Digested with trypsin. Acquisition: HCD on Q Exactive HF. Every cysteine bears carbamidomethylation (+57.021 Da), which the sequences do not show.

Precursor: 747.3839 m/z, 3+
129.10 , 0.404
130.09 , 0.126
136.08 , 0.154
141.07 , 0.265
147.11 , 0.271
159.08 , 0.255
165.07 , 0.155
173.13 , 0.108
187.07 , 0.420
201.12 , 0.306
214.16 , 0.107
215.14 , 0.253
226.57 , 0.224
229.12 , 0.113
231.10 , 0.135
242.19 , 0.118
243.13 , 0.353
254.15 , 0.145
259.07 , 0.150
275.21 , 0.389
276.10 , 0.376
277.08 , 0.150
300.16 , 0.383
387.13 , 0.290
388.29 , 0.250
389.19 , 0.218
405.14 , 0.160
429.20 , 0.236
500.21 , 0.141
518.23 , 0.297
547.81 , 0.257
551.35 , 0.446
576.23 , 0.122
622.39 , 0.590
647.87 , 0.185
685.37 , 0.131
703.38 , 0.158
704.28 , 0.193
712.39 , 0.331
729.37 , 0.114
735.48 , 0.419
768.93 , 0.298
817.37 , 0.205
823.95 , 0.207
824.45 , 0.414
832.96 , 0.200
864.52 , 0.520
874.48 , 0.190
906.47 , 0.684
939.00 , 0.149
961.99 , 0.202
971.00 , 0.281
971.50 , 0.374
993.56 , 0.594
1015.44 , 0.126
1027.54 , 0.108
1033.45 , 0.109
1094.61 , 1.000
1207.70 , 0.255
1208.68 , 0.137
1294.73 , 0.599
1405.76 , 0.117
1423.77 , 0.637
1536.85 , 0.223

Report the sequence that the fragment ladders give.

A neutral mass of 2239.130 Da follows from the precursor at m/z 747.3839 with charge 3+.

y-ion ladder, read starting at the C-terminus, from H2O plus a proton (19.018):
y1 147.11: +128.09 = K
y2 275.21: +128.10 = K
y3 388.29: +113.08 = L/I
y4 551.35: +163.06 = Y
y5 622.39: +71.04 = A
y6 735.48: +113.09 = L/I
y7 864.52: +129.04 = E
y8 993.56: +129.04 = E
y9 1094.61: +101.05 = T
y10 1207.70: +113.09 = L/I
y11 1294.73: +87.03 = S
y12 1423.77: +129.04 = E
y13 1536.85: +113.08 = L/I
Taking the last y ion from MH+ leaves 703.29 = a stretch that the mass alone does not identify

The b ladder begins at 1.007 (a proton) and is read from the N-terminus:
b ion 187.07: +186.06 = a gap that may be W, or A + D, or E + G (this step gives no order)
b ion 300.16: +113.09 = L/I
b ion 429.20: +129.04 = E
b ion 576.23: +147.03 = M(+15.99)
b ion 817.37: +241.14 = a gap that may be L/I + Q (this step gives no order)
b ion 1033.45: +216.08 = a gap that may be D + T, or E + S (this step gives no order)

Across the two ladders, b 576.23 to the complement of y 1536.85: 128.06 = Q

The steps fix [186.06]LEM[+15.9949]QLESLTEELAYLKK, where a mass stands for residues that they leave open. Each L may be isoleucine.

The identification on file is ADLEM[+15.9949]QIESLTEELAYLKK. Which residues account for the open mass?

186.06 Da is AD, whose residues add up to 186.064.
Its calculated mass is 2239.129 Da, and the precursor gives 2239.130.

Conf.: 99%
Assignments:
147.11,y1
275.21,y2
388.29,y3
551.35,y4
622.39,y5
735.48,y6
864.52,y7
993.56,y8
1094.61,y9
547.81,y9^2+
1207.70,y10
1294.73,y11
647.87,y11^2+
1423.77,y12
712.39,y12^2+
1536.85,y13
768.93,y13^2+
832.96,y14^2+
906.47,y15^2+
971.00,y16^2+
1027.54,y17^2+
685.37,y17^3+
187.07,b2
300.16,b3
429.20,b4
576.23,b5
817.37,b7
1033.45,b9
129.10,y1-18
130.09,y1-17
1405.76,y12-18
703.38,y12-18^2+
823.95,y14-18^2+
824.45,y14-17^2+
874.48,y15-64^2+
939.00,y16-64^2+
961.99,y16-18^2+
1015.44,b9-18
159.08,a2
173.13,internal-SL-28
201.12,internal-SL
215.14,internal-LT
229.12,internal-DL
231.10,internal-TE
242.19,internal-LK
243.13,internal-LE
276.10,internal-M[+15.9949]Q
277.08,internal-EM[+15.9949]
387.13,internal-EM[+15.9949]Q-18
389.19,internal-M[+15.9949]QI
405.14,internal-EM[+15.9949]Q
518.23,internal-LEM[+15.9949]Q
136.08,imm. Y
971.50,y16^2+ M+1